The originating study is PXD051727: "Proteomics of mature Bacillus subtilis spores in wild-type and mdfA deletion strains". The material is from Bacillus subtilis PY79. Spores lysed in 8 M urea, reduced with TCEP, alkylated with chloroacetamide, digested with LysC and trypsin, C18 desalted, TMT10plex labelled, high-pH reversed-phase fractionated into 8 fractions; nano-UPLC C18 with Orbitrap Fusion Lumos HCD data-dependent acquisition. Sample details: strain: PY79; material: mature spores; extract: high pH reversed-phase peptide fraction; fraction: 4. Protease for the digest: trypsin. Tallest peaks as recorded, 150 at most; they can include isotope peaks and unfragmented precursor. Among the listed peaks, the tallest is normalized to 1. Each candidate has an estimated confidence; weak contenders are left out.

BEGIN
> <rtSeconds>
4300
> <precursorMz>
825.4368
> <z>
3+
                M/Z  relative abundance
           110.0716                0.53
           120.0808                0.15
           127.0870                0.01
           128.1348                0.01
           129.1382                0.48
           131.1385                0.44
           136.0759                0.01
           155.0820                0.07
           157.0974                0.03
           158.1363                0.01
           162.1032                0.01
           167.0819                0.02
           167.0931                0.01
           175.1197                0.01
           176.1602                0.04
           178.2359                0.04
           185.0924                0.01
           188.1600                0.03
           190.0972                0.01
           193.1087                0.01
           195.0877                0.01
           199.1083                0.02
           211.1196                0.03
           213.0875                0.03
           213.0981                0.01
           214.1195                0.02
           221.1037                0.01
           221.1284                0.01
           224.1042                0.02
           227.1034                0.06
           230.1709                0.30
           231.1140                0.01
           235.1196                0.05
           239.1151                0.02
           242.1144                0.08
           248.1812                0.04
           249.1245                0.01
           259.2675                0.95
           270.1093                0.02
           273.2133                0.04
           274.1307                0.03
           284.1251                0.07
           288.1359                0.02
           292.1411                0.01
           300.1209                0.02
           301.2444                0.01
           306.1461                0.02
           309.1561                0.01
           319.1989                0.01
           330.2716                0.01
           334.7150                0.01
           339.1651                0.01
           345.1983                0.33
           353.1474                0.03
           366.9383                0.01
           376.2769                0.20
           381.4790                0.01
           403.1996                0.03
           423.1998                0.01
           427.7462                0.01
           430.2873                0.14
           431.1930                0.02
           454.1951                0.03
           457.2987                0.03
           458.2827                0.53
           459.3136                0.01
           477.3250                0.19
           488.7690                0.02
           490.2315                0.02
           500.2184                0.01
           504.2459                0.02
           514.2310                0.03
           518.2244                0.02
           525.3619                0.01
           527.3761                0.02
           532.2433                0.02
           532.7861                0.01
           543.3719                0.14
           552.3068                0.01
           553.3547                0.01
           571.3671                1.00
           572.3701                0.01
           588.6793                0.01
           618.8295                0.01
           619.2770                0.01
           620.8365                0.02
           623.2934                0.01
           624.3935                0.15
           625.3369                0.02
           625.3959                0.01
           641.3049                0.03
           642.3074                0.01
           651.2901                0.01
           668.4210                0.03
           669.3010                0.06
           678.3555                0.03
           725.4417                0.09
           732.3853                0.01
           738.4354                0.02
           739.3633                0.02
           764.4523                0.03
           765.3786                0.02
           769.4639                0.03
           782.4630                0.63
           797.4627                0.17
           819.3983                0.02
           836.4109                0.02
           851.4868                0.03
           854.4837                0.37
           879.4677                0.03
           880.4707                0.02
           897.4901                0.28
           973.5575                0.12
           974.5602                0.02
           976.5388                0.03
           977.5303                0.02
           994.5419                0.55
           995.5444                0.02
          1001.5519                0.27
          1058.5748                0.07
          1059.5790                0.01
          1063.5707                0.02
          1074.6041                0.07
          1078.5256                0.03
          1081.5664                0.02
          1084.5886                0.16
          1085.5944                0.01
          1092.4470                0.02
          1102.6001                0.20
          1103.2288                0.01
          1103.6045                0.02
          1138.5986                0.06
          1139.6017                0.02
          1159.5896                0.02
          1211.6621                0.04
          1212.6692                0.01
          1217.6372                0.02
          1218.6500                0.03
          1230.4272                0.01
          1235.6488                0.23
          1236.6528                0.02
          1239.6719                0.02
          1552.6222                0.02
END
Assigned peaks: 376.2769 y1, 477.3250 y2, 624.3935 y3, 725.4417 y4, 782.4630 y5, 897.4901 y6, 994.5419 y7, 1081.5664 y8, 1138.5986 y9, 1235.6488 y10, 345.1983 b1, 458.2827 b2, 571.3671 b3, 668.4210 b4, 797.4627 b5, 854.4837 b6, 1001.5519 b7, 1102.6001 b8, 459.3136 y2-H2O, 764.4523 y5-H2O, 976.5388 y7-H2O, 488.7690 y7-H2O²⁺, 1063.5707 y8-H2O, 1217.6372 y10-H2O, 553.3547 b3-H2O, 1084.5886 b8-H2O, 430.2873 a2, 543.3719 a3, 769.4639 a5, 973.5575 a7, 1074.6041 a8, 127.0870 int. PG-CO, 155.0820 int. PG, 157.0974 int. SP-CO, 167.0819 int. SP-H2O, 185.0924 int. SP, 199.1083 int. PE-CO, 211.1196 int. TH-CO, 213.0875 int. PN[Deamidated], 221.1037 int. TH-H2O, 221.1284 int. FT-CO, 224.1042 int. PGS-H2O, 227.1034 int. PE, 231.1140 int. FT-H2O, 235.1196 int. HP, 239.1151 int. TH, 242.1144 int. PGS, 249.1245 int. FT, 270.1093 int. PN[Deamidated]G, 284.1251 int. PEG, 288.1359 int. GFT-H2O, 292.1411 int. HPG, 300.1209 int. SPN[Deamidated], 306.1461 int. GFT, 339.1651 int. PGSP, 431.1930 int. PEGF, 454.1951 int. PGSPN[Deamidated], 518.2244 int. PN[Deamidated]GTF, 532.2433 int. PEGFT, 619.2770 int. PN[Deamidated]GTFT, 669.3010 int. PEGFTH, 110.0716 imm. H, 120.0808 imm. F, 230.1709 whole tag, 128.1348 reporter ion, 129.1382 reporter ion, 131.1385 reporter ion, 572.3701 b3+i, 625.3959 y3+i, 974.5602 a7+i, 995.5444 y7+i, 1085.5944 b8-H2O+i, 1103.6045 b8+i, 1139.6017 y9+i, 1218.6500 y10-H2O+i, 1236.6528 y10+i
Hits: {"[TMT6plex]-DLLPEGFTHPGSPN[Deamidated]GTFTK[TMT6plex]": 0.99}
Modified residues: a TMT 6/10/11-plex tag on the N-terminus, deamidation on N14 and a TMT 6/10/11-plex tag on K19; Monoisotopic mass: 2473.2895 Da; Precursor error: -0.4 ppm; Share of listed intensity explained: 80%; Backbone bonds with an ion: 18 of 18; Protein's organism: Bacillus subtilis; Neutral mass: 2473.289 Da; Residues the ladder does not order: none